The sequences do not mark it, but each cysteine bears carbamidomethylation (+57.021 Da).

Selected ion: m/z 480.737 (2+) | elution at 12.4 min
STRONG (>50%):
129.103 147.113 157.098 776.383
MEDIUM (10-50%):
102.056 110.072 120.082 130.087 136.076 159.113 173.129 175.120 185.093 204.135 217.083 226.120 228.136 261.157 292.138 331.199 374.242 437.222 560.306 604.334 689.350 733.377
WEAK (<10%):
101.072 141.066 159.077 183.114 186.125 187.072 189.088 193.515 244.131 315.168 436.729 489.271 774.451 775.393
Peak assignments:
147.11	y1 +K
261.16	y2 +N
374.24	y3 +I
489.27	y4 +D
560.31	y5 +A
689.35	y6 +Q(deam)
776.38	y7 +S
437.22	y8^2+ +P
185.09	b2 +SP
129.10	y1-H2O
130.09	y1-NH3
157.10	a2
244.13	a3
159.08	internal-AD-CO
187.07	internal-AD
189.09	internal-SQ(deam)-CO
217.08	internal-SQ(deam)
228.14	internal-IN
Top hit: SPSQ(deam)ADINK (confidence 99%)
Intensity explained: 63%
Neutral mass: 959.459 Da

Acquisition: The sample originates from Homo sapiens. The sample: material: blood plasma; clinical group: obesity; extract: undepleted plasma digest. Protease for the digest: trypsin. Fragmentation = HCD.